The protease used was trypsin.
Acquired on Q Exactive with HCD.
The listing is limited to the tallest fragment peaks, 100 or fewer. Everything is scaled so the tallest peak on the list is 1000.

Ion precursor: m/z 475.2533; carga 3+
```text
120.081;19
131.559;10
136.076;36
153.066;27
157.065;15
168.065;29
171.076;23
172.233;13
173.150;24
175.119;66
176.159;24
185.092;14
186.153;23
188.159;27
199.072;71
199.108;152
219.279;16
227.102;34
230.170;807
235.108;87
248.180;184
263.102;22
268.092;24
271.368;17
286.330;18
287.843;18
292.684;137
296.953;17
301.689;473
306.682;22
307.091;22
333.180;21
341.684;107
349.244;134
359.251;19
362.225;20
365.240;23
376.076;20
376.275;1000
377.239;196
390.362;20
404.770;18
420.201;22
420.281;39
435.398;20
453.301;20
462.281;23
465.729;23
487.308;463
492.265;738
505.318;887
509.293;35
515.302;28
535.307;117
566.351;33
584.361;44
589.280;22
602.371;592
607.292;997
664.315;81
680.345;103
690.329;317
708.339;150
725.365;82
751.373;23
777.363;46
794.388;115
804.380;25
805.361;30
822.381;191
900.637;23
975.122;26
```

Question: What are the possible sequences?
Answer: [TMT6plex]-FDDTNPEK[TMT6plex]
Reliability: firm, 99%

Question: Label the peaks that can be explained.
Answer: 120.08 [imm(F)], 199.11 [PE-CO internal], 227.10 [PE internal], 230.17 [cleaved tag], 292.68 [y3-H2O++], 301.69 [y3++], 349.24 [a1], 359.25 [y1-NH3], 376.28 [y1], 377.24 [b1], 487.31 [y2-H2O], 492.27 [b2], 505.32 [y2], 584.36 [y3-H2O], 589.28 [b3-H2O], 602.37 [y3], 607.29 [b3], 680.35 [a4], 690.33 [b4-H2O], 708.34 [b4], 794.39 [a5], 804.38 [b5-H2O], 805.36 [b5-NH3], 822.38 [b5]

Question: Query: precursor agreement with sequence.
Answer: -1.1 ppm, based on a calculated m/z of 475.2538.

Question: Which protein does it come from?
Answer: Glutamine--tRNA ligase (QARS1, P47897), residues 302 to 309; the same sequence is also encoded elsewhere (other genes: 1).

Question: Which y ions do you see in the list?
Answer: y1, y2 and y3.

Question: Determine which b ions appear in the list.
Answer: b1, b2, b3, b4 and b5.